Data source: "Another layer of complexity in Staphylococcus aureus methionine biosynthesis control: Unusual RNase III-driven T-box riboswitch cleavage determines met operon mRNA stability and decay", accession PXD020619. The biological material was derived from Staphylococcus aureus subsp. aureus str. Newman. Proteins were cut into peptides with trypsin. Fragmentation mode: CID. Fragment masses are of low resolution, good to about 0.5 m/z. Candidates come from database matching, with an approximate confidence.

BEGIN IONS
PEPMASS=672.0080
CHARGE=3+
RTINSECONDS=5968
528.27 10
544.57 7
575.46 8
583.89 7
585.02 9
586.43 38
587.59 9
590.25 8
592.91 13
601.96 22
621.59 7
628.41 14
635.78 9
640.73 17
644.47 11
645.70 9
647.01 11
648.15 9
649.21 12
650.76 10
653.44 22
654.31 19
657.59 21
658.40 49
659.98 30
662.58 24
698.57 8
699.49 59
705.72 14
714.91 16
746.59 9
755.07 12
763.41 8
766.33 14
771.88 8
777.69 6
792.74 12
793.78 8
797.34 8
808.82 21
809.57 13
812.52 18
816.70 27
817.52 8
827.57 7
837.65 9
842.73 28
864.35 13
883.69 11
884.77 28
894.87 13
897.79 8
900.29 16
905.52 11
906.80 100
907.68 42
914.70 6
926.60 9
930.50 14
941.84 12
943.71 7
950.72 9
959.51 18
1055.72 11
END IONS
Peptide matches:
1) AGASTTDK(+8.01)SVEFLLNMDAK(+8.01)	0.99
Modifications: a heavy SILAC label on K8 and a heavy SILAC label on K19 | Share of listed intensity explained: 28% | Bond coverage: 9 of 18 | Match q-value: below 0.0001 | Species: Staphylococcus aureus
Assignments: 699.49 -> y(6), 658.40 -> b(13)^2+, 586.43 -> y(5), 601.96 -> b(12)^2+, 959.51 -> y(8), 812.52 -> y(7), 714.91 -> b(14)^2+, 930.50 -> b(18)^2+, 1055.72 -> b(11), 528.27 -> b(11)^2+, 587.59 -> y(5) 13C, 926.60 -> b(10), 837.65 -> b(16)^2+, 827.57 -> b(9), 943.71 -> y(17)^2+